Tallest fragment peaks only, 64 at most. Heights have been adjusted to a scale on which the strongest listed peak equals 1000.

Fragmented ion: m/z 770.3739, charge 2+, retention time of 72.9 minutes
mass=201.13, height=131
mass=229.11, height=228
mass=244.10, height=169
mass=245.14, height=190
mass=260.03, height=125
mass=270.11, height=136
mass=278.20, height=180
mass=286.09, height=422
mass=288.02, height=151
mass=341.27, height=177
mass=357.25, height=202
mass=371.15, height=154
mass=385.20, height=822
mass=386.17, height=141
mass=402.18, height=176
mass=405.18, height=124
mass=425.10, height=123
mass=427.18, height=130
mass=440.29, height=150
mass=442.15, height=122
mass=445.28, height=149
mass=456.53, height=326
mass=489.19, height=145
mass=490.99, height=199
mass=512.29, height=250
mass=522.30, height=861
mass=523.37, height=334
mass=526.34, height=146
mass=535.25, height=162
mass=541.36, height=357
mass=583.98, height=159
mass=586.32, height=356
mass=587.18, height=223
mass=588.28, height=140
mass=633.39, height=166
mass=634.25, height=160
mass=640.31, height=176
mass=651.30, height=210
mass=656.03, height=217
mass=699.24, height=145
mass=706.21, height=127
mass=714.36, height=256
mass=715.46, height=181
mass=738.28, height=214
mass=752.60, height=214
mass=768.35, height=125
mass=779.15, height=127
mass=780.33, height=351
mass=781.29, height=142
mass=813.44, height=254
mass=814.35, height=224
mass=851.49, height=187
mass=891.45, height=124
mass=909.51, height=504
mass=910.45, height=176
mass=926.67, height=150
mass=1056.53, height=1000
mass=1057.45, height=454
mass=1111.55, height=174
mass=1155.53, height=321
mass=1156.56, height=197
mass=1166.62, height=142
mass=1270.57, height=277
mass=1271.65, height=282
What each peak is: 270.11 [b3], 278.20 [y2], 357.25 [a4], 385.20 [b4], 386.17 [b4 isotope], 425.10 [y3], 522.30 [y4], 523.37 [y4 isotope], 651.30 [y5], 780.33 [y6], 781.29 [y6 isotope], 909.51 [y7], 910.45 [y7 isotope], 1056.53 [y8], 1057.45 [y8 isotope], 1155.53 [y9], 1156.56 [y9 isotope], 1270.57 [y10]
Suggested sequence: VGLDVFEEEPFMK (0.99)
Modifications: none
Calculated mass: 1538.7327 Da
Bond coverage: 9 of 12

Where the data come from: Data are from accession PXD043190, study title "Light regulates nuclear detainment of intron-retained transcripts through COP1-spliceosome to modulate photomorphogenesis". Species: Arabidopsis thaliana. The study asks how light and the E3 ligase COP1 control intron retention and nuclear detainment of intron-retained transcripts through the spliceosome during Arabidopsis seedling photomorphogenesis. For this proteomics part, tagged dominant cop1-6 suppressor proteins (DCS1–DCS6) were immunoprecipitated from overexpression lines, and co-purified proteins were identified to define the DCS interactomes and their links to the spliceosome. The protease used was trypsin. The instrument was Orbitrap Fusion, and the fragmentation method was HCD. Fragments were measured at unit resolution, so match them within 0.5 m/z.